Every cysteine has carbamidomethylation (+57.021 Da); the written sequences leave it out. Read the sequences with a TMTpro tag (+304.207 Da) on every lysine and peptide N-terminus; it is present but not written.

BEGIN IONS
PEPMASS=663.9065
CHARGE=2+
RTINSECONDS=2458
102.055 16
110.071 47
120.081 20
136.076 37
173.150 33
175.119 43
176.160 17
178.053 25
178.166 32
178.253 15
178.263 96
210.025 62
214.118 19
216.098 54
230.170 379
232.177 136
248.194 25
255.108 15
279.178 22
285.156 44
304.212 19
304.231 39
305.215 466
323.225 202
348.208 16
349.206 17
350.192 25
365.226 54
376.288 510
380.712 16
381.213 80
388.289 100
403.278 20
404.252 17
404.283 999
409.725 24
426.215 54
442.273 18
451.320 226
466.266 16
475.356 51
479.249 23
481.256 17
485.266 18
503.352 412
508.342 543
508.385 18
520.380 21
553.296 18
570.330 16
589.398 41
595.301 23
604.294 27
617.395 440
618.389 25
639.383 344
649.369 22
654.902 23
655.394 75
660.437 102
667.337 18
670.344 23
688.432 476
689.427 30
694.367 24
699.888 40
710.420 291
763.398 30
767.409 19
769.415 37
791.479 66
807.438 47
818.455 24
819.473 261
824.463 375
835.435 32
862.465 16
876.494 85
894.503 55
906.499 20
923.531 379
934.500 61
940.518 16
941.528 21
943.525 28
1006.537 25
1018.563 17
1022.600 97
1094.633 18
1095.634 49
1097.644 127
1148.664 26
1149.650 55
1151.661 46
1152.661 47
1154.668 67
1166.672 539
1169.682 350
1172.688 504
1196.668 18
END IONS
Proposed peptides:
1) VVNAMGK, 99%
Mods: only the fixed ones | Intensity explained: 58% | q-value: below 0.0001 | Protein: LIM and senescent cell antigen-like-containing domain protein 1 (Lims1, Q99JW4) | Protein positions: 204-210 | Stretches of unproven order: none
Assigned peaks:
451.320,y1 +K
508.342,y2 +G
639.383,y3 +M
710.420,y4 +A
824.463,y5 +N
923.531,y6 +V
404.283,b1 +V
503.352,b2 +V
617.395,b3 +N
688.432,b4 +A
819.473,b5 +M
876.494,b6 +G
807.438,y5-NH3
906.499,y6-NH3
376.288,a1
475.356,a2
589.398,a3
660.437,a4
791.479,a5
654.902,parent-H2O++
655.394,parent-NH3++
214.118,int(VN)
285.156,int(VNA)
305.215,cleaved tag

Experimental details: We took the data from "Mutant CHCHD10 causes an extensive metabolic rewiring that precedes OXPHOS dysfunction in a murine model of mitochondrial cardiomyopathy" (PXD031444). Source species: Mus musculus. Recorded for this sample: material: heart. Digestion enzyme: trypsin. Run on Orbitrap Fusion Lumos, fragmented with HCD.